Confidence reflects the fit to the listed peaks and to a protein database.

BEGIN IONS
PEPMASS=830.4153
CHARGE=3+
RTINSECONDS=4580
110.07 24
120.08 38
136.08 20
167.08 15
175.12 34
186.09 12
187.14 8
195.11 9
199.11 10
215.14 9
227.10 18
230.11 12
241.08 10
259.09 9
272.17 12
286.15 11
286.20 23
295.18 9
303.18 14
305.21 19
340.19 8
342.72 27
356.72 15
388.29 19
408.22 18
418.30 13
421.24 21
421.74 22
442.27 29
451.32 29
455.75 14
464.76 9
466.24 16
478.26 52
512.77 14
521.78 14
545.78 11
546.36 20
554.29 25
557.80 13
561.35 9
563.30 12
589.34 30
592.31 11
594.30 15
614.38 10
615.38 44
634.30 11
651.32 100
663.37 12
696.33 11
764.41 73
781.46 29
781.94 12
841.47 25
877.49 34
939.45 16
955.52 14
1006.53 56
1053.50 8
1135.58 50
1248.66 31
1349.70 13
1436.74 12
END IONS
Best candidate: [+42.0106]-AK[+304.2071]S[+79.9663]PENSTLEEILGQYQR
Posterior probability: 0.99
Alternatives: nothing close
Modified residues: acetylation on the N-terminus, a TMTpro tag on K2 and phosphorylation on S3
Formula: C98[13C]7H171N26[15N]2O39P
Error: +2.8 ppm
Matched intensity: 63%
Cleavages seen: 14 of 17
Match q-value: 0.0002
Protein: Serologically defined colon cancer antigen 8 (SDCCAG8, Q86SQ7)
Precursor neutral mass: 2488.224 Da
Peaks accounted for: imm. Y at 136.08, y1 at 175.12, GQ internal at 186.09, TL-CO internal at 187.14, PE-CO internal at 199.11, TL internal at 215.14, PE internal at 227.10, EE-H2O internal at 241.08, EE internal at 259.09, y2-NH3 at 286.15, y2 at 303.18, intact tag at 305.21, b4-H3PO4++ at 356.72, b5-H3PO4++ at 421.24, b5-H3PO4++ M+1 at 421.74, y3 at 466.24, b6-H3PO4++ at 478.26, b7-H3PO4++ at 521.78, b2 at 546.36, y4 at 594.30, b3-H3PO4 at 615.38, y5-NH3 at 634.30, y5 at 651.32, b3-NH3 at 696.33, y6 at 764.41, b5-H3PO4 at 841.47, y7 at 877.49, b5 at 939.45, b6-H3PO4 at 955.52, y8 at 1006.53, b6 at 1053.50, y9 at 1135.58, y10 at 1248.66, y11 at 1349.70, y12 at 1436.74

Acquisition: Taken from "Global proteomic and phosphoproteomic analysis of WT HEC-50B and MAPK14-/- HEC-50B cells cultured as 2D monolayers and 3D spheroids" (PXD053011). Biological source: Homo sapiens. Recorded for this sample: strain: HEC-50B; material: cells; time: 12 days culture; extract: phosphopeptides (Fe-NTA enrichment); mixed conditions: wild type and MAPK14 knockout, 2D monolayer and 3D spheroid; fraction: 3. The protein sample was treated with trypsin for digestion. MS instrument: Orbitrap Exploris 480 | fragmentation: HCD.